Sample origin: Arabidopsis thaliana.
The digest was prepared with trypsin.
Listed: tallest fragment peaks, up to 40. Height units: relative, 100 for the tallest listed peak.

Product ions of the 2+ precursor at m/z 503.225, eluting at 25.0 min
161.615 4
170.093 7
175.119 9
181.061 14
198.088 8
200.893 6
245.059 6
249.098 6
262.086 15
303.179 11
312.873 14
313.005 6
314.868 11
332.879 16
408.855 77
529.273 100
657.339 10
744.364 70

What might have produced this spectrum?
NM[+15.9949]SQPEQR (0.99)

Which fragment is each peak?
175.119 (y(1)+ +R), 303.179 (y(2)+ +Q), 529.273 (y(4)+ +PE), 744.364 (y(6)+ +SQ), 262.086 (b(2)+ +NM[+15.9949]), 198.088 (b(2)-CH4SO+), 245.059 (b(2)-NH3+)

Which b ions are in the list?
b2.